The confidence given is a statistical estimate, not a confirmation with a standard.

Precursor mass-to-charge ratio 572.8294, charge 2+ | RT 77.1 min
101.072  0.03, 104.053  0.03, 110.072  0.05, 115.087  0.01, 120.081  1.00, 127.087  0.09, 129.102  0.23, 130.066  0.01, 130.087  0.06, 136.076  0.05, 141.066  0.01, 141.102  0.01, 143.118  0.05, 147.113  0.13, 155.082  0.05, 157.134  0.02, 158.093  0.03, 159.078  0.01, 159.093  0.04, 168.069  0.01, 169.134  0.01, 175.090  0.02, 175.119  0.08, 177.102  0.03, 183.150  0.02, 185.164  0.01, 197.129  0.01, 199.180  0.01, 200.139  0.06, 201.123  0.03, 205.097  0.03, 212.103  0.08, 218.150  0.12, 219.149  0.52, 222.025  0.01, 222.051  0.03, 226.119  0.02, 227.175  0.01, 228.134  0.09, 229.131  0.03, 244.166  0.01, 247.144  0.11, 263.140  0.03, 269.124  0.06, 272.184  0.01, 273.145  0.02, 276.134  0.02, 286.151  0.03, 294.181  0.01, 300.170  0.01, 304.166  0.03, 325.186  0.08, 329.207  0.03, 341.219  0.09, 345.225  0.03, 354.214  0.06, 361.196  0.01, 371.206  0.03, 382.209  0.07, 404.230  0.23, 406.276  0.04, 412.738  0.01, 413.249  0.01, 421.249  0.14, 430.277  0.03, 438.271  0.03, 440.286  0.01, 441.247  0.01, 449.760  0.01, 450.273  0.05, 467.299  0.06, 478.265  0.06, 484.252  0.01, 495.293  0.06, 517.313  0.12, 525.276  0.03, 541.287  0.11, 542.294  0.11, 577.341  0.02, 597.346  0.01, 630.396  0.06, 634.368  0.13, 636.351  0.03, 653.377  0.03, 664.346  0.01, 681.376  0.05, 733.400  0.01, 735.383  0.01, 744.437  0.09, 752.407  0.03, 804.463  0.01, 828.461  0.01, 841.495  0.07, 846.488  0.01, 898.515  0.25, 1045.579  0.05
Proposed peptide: VFGPNLLWAK (99%)
Chemical formula: C57H85N13O12
Explained intensity: 71%
Cleavages seen: 9 of 9
Protein's organism: Homo sapiens
Measured neutral mass: 1143.644 Da
Order not shown by the fragments: none
Peak assignments:
- y1, 147.113
- y2, 218.150
- y3, 404.230
- y4, 517.313
- y5, 630.396
- y6, 744.437
- y7, 841.495
- y7^2, 421.249
- y8, 898.515
- y8^2, 449.760
- y9, 1045.579
- b2, 247.144
- b3, 304.166
- y1-H2O, 129.102
- y1-NH3, 130.087
- y2-H2O, 200.139
- y2-NH3, 201.123
- y7-NH3^2, 412.738
- y8-NH3^2, 441.247
- b2-H2O, 229.131
- b3-H2O, 286.151
- a2, 219.149
- GP-CO internal, 127.087
- GP internal, 155.082
- FG-CO internal, 177.102
- LL-CO internal, 199.180
- FG internal, 205.097
- PN internal, 212.103
- LL internal, 227.175
- NL internal, 228.134
- GPN internal, 269.124
- LW internal, 300.170
- PNL internal, 325.186
- NLL internal, 341.219
- LWA internal, 371.206
- GPNL internal, 382.209
- PNLL internal, 438.271
- Imm-F, 120.081
- Imm-W, 159.093

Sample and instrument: Biological source: Homo sapiens. Dissociation method: HCD.